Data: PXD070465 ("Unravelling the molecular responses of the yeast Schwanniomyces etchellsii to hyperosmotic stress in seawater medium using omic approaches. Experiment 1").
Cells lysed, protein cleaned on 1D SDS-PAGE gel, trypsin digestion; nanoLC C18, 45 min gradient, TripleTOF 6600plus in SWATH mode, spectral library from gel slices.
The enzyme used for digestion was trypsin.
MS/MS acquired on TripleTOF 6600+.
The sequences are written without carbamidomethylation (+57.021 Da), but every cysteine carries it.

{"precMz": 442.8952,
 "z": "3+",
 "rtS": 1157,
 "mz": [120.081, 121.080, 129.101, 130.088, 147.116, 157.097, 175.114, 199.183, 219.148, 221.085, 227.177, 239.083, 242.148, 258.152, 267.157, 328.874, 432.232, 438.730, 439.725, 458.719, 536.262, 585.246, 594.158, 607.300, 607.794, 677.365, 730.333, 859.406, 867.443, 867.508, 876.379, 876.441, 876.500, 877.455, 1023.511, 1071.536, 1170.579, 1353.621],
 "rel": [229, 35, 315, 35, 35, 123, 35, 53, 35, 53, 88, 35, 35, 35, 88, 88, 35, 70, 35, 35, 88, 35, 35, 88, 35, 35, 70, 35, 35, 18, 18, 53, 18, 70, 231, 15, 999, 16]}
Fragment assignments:
mz,ion
876.441,y7
1023.511,y8
1170.579,y9
157.097,b2
130.088,y1-NH3
129.101,a2
120.081,F immonium
Assignment: GVFFSERDLEK, 90%
Calculated mass: 1325.6616 Da
Mass error: +1.7 ppm
Matched intensity: 59%
Bonds covered: 3 of 10
Measured neutral mass: 1325.664 Da